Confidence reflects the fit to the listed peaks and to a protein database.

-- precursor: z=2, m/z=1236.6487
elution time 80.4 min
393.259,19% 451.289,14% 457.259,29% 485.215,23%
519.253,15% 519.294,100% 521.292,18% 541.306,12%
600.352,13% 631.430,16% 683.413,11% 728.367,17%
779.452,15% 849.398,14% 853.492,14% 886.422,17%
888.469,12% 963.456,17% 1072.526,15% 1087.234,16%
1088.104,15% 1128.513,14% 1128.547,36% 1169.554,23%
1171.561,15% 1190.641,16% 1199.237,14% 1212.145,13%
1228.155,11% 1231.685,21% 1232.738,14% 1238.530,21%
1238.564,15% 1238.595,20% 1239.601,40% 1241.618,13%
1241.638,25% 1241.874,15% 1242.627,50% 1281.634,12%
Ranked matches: {"GIETGAEDLEILPNGLAFISSGLR": 0.60}
Ion assignments: 519.294 [y(5)] | 779.452 [y(7)] | 1231.685 [y(12)] | 886.422 [b(9)] | 1128.547 [b(11)] | 1241.618 [b(12)] | 1228.155 [p-17^2+]

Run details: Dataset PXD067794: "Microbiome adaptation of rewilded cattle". The sample under study is from Bos taurus. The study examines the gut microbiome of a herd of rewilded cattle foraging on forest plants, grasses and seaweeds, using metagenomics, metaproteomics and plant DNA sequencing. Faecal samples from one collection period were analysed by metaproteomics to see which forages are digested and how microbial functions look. Conditions of this sample: material: feces; setting: rewilded free-ranging herd, forest and coastal foraging; extract: microbial cell protein, in-gel tryptic digest. The protease used was trypsin. Mass spectrometer used: timsTOF Pro.